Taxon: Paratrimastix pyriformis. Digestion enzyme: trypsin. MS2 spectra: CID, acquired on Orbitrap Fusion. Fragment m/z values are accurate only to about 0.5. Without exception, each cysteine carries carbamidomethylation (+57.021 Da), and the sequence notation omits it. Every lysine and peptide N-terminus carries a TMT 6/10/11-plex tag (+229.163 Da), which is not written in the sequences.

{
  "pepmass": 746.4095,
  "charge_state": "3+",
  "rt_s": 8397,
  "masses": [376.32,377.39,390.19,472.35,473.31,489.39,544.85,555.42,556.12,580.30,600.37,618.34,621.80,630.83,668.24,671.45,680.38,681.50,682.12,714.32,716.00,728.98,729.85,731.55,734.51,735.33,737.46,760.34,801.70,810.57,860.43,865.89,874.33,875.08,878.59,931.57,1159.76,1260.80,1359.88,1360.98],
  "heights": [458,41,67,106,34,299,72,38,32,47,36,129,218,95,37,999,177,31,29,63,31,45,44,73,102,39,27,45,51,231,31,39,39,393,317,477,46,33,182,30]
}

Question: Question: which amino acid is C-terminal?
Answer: Lysine (K).

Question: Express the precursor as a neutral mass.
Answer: 2236.207 Da, i.e. (m/z − 1.00728) × 3.

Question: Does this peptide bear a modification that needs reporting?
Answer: No, nothing to report.

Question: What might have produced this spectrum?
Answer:
1) LPIYNEEATVMEEIK - almost certain

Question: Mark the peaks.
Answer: 376.32 [y(1)], 489.39 [y(2)], 618.34 [y(3)], 878.59 [y(5)], 544.85 [b(7)(2+)], 1159.76 [b(8)], 580.30 [b(8)(2+)], 1260.80 [b(9)], 1359.88 [b(10)], 680.38 [b(10)(2+)], 810.57 [b(12)(2+)], 875.08 [b(13)(2+)], 931.57 [b(14)(2+)], 472.35 [y(2)-NH3], 600.37 [y(3)-H2O], 621.80 [b(9)-H2O(2+)], 671.45 [b(10)-H2O(2+)], 801.70 [b(12)-H2O(2+)], 630.83 [b(9)(2+) or y(9)-H2O(2+)], 377.39 [y(1) 13C], 473.31 [y(2)-NH3 13C], 1360.98 [b(10) 13C]

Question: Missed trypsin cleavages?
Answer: Zero missed sites.